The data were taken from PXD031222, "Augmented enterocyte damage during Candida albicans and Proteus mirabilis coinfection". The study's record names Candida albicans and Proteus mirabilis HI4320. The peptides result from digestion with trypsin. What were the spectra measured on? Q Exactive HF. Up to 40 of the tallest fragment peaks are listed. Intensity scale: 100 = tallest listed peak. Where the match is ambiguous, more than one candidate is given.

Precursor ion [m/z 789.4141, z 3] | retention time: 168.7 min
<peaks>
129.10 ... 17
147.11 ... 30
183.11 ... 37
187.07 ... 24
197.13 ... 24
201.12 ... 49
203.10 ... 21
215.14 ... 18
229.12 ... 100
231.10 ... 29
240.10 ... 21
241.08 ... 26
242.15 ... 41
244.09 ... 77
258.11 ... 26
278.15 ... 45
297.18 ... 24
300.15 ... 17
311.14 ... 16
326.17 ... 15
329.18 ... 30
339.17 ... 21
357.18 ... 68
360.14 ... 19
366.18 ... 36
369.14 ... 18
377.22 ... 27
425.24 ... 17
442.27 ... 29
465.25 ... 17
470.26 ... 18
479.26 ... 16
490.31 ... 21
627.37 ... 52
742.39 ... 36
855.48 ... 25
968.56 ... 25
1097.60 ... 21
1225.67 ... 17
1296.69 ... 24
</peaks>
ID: LDAGLLTEEQAQELIDHLVMK (firm, 99%)
Modified residues: none | Formula: C103H172N26O35S | Calculated monoisotopic mass: 2365.2199 Da | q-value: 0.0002 | Source protein: Formate acetyltransferase (pflB, B4EV98) | Species: Proteus mirabilis | Observed mass: 2365.220 Da | Termini: one end was not made by the enzyme
Fragment matches: 129.10 y1-H2O; 147.11 y1; 187.07 internal-DA; 197.13 internal-LT-H2O; 201.12 a2; 203.10 internal-TE-CO; 215.14 internal-LT; 229.12 b2; 231.10 internal-TE; 240.10 internal-EQ-H2O; 242.15 internal-AGL; 244.09 internal-DAG; 258.11 internal-EQ; 278.15 y2; 300.15 b3; 329.18 a4; 339.17 b4-H2O; 357.18 b4; 360.14 internal-TEE; 366.18 internal-IDH; 377.22 y3; 442.27 a5; 465.25 internal-DHLV; 470.26 b5; 479.26 internal-LIDH; 490.31 y4; 627.37 y5; 742.39 y6; 855.48 y7; 968.56 y8; 1097.60 y9; 1225.67 y10; 1296.69 y11